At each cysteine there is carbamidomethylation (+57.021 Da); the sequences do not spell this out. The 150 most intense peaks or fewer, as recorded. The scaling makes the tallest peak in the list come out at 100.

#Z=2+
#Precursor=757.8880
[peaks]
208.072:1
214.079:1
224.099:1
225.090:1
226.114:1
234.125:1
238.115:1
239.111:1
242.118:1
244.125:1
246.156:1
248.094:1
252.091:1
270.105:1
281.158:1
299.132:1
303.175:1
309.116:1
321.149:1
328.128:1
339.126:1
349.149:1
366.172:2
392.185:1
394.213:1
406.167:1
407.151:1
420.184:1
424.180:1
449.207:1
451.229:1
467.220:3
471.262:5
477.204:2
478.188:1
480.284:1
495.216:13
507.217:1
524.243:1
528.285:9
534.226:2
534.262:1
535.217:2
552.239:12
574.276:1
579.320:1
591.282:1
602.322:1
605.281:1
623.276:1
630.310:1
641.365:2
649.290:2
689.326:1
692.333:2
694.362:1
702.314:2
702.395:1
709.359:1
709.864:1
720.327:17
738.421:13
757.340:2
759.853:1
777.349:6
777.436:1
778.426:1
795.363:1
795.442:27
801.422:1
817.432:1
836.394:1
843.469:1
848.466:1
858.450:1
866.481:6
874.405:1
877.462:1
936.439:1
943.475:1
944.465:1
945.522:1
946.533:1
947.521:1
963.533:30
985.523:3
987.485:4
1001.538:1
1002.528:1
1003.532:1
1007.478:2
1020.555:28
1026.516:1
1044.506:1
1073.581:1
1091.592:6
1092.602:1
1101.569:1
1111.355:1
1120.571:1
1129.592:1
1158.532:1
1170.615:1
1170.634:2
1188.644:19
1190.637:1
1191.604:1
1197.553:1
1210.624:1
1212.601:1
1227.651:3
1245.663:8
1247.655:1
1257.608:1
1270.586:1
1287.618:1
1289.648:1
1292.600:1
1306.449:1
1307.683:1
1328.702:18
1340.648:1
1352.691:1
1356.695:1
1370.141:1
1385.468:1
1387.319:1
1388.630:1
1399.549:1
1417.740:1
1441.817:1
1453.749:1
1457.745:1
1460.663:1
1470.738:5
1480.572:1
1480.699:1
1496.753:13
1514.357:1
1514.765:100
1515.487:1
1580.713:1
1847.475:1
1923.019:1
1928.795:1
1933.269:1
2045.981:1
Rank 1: GET(-h2o)GPAGPAGPIGPAGAR
Match probability: 85%
Also possible: GE(-h2o)TGPAGPAGPIGPAGAR [5%]
Mods: dehydration on T3 | Mass error: -1.5 ppm | Share of listed intensity explained: 81% | Cleavages seen: 16 of 17 | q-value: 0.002 | Source protein: Collagen alpha-1(I) chain (Col1a1, P11087) | Protein's organism: Mus musculus
Peak assignments (best match): precursor at 1514.765, y11 at 963.533, y12 at 1020.555, y9 at 795.442, y14 at 1188.644, y16 at 1328.702, b9 at 720.327, y8 at 738.421, b6 at 495.216, b7 at 552.239, y6 at 528.285, y15 at 1245.663, y13 at 1091.592, b10 at 777.349, y10 at 866.481, y5 at 471.262, b12 at 987.485, a6 at 467.220, b9-18 at 702.314, b7-18 at 534.226, b6-18 at 477.204, a9 at 692.333, b8 at 649.290, y7 at 641.365, a7 at 524.243, b5 at 424.180, y12-17 at 1003.532, y3 at 303.175, y17 at 1457.745, b13 at 1044.506, int. PAGPAG at 451.229, b5-18 at 406.167, b15 at 1212.601, b17 at 1340.648, y13 13C at 1092.602, b4-18 at 309.116, y2 at 246.156, b3 at 270.105, b11 at 874.405

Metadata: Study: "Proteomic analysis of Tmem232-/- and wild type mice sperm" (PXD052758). Organism(s): Mus musculus. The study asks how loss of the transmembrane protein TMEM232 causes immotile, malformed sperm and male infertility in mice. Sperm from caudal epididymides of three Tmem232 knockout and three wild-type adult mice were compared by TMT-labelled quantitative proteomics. Proteolysis: trypsin. The peptides were measured on timsTOF Pro. Where isotope peaks gave a fragment's charge, it was converted to its singly charged m/z.